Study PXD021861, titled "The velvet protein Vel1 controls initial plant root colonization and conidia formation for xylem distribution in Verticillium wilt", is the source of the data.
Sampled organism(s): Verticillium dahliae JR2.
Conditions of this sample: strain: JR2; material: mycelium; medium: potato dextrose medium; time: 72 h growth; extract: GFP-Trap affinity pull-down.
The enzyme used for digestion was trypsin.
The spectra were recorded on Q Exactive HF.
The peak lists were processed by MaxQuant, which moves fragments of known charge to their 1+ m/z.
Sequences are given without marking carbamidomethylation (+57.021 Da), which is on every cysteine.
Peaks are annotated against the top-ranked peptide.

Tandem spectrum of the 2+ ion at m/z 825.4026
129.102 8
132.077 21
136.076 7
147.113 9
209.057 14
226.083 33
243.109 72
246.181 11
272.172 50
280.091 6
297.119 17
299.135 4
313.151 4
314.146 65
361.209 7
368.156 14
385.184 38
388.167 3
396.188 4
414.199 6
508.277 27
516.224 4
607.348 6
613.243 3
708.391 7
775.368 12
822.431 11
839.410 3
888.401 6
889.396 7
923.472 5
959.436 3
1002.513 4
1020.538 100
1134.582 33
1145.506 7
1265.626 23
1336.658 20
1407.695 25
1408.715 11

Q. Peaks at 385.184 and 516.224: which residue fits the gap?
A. That is a gap of 131.040, so it matches methionine (M) (residue mass 131.040).

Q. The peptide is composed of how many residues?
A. It contains 15 residues.

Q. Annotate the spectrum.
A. [(147.113, "y1"), (246.181, "y2"), (361.209, "y3"), (508.277, "y4"), (607.348, "y5"), (708.391, "y6"), (822.431, "y7"), (1020.538, "y9"), (1134.582, "y10"), (1265.626, "y11"), (1336.658, "y12"), (1407.695, "y13"), (243.109, "b2"), (314.146, "b3"), (385.184, "b4"), (516.224, "b5"), (129.102, "y1-H2O"), (226.083, "b2-NH3"), (297.119, "b3-NH3"), (368.156, "b4-NH3"), (613.243, "b6-NH3"), (313.151, "int(NPT)"), (388.167, "int(AAMN)"), (414.199, "int(PTNT)")]

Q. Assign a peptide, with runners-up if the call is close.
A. NQAAMNPTNTVFDVK, 0.99

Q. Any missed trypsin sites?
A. None present.

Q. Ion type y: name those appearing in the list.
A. y1, y2, y3, y4, y5, y6, y7, y9, y10, y11, y12 and y13.